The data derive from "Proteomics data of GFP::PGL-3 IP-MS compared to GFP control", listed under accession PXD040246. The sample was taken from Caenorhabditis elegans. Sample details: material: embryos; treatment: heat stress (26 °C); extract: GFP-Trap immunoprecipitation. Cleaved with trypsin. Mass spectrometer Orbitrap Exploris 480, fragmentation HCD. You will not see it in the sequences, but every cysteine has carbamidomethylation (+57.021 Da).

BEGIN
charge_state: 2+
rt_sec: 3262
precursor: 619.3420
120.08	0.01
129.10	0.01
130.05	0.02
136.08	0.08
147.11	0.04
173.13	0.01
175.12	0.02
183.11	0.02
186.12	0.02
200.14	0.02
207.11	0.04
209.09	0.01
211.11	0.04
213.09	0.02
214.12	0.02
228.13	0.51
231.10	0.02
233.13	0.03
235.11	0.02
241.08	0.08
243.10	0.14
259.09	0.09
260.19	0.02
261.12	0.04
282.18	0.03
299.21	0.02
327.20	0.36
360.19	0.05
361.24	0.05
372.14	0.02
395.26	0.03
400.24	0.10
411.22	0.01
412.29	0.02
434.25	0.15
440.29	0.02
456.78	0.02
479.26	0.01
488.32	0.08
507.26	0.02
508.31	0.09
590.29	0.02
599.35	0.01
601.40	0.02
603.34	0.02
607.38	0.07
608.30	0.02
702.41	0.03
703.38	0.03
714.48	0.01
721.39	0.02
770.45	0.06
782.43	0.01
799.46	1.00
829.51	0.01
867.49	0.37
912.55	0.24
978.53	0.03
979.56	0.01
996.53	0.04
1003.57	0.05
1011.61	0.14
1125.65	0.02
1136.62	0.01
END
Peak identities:
y1+ +R 175.12
y4+ +SLI 488.32
y5+ +L 601.40
y6+ +I 714.48
y7+ +D 829.51
y9+ +SS 1003.57
b2+ +YA 235.11
a2+ 207.11
Imm-Y 136.08
Interpretation: YASSDILSLIR
Match probability: 0.90
Molecular formula: C55H92N14O18 | Calculated mass: 1236.6714 Da | Precursor error: -1.6 ppm | Intensity explained: 7% | Cleavages seen: 6 of 10 | Species: Caenorhabditis elegans | Neutral mass: 1236.669 Da